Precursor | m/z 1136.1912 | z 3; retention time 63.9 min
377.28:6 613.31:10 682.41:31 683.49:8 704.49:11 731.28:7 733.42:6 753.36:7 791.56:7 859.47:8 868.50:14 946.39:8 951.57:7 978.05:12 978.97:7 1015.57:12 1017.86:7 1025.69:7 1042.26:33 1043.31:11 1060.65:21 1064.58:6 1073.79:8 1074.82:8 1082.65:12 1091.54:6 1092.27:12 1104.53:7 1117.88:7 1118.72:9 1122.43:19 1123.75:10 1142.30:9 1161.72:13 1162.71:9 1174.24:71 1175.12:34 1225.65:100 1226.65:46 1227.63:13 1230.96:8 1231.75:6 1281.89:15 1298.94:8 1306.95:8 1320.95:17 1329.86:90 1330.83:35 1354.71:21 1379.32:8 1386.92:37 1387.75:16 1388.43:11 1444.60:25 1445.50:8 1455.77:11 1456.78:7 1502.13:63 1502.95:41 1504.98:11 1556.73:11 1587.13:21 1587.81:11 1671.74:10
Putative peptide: YAGIDDNPTITYKPWDTTEPLM(+15.99)ADYGWTR
Assignment confidence: 0.99
Modifications: oxidation on M22
Formula: C154H220N36O50S
Theoretical neutral mass: 3405.5500 Da
Error: +0.5 ppm
Explained intensity: 65%
Bond coverage: 17 of 28
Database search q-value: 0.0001
Source protein: 50S ribosomal protein L17, putative (Tb08.11J15.1100, Q57YI7)
Species: Trypanosoma brucei
Neutral mass: 3405.552 Da
Residues the ladder does not order: Y1-A2, G3-I4, P8-T9, P14-W15, P20-L21, A23-D24, Y25-R29
Peak annotations: a4 = 377.28, y10++ = 613.31, y5 = 682.41, y5 isotope = 683.49, b15-H2O++ = 859.47, y7 = 868.50, y16++ = 978.05, y8 = 1015.57, y17++ = 1042.26, b10 = 1060.65, b19-H2O++ = 1082.65, b19++ = 1091.54, y18++ = 1123.75, b11 = 1161.72, b11 isotope = 1162.71, y19++ = 1174.24, y10 = 1225.65, y10 isotope = 1226.65, y20++ = 1230.96, y22-H2O++ = 1320.95, y22++ = 1329.86, y11 = 1354.71, y23++ = 1386.92, y24++ or b25++ = 1444.60, y12 = 1455.77, y12 isotope = 1456.78, y25++ = 1502.13, y13 = 1556.73, y27++ = 1587.13, y14 = 1671.74

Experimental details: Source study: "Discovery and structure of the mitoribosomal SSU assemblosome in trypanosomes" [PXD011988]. In terms of species, the sample is from Trypanosoma brucei brucei TREU927. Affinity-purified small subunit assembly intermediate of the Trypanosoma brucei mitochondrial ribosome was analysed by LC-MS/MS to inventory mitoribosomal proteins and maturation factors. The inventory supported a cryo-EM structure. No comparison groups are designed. Sample details: strain: TREU927; material: affinity-purified mitoribosomal small subunit assembly intermediate. Digest: trypsin. Data acquired on LTQ Orbitrap Elite. The fragment scans are low resolution (about ±0.5 m/z).